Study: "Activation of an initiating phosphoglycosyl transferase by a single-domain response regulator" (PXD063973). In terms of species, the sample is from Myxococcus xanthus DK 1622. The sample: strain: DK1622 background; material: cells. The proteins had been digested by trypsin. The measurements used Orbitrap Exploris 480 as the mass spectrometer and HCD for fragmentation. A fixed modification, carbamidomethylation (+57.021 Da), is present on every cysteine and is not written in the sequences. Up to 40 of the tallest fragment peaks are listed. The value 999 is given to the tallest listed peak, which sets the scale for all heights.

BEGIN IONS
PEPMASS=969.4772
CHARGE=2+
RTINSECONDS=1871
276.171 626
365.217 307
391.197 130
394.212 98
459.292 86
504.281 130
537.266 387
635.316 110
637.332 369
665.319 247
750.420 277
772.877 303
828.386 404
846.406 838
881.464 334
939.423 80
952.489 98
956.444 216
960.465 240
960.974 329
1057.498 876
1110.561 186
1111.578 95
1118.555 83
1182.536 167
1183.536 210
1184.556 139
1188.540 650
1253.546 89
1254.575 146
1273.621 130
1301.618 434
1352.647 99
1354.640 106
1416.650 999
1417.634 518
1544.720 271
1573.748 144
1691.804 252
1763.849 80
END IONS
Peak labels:
365.217 → y3
537.266 → y5
665.319 → y6
828.386 → y7
956.444 → y8
1057.498 → y9
1188.540 → y10
1301.618 → y11
1416.650 → y12
1544.720 → y13
772.877 → y13^2+
1691.804 → y14
846.406 → y14^2+
394.212 → b3
637.332 → b5
750.420 → b6
881.464 → b7
1110.561 → b9
1273.621 → b10
1573.748 → b13
939.423 → y8-NH3
960.465 → precursor-H2O^2+
960.974 → precursor-NH3^2+
276.171 → int. FK
391.197 → int. FKD
504.281 → int. FKDL
Candidates, best first:
* FVFKDLMTQYQGDFAK 0.99
Molecular formula: C91H132N20O25S; Precursor error: +0.3 ppm; Bond coverage: 11 of 15; Protein's organism: Myxococcus xanthus; Observed mass: 1936.940 Da; Order not fixed by the main ion series: F1-V2, G12-D13, F14-K16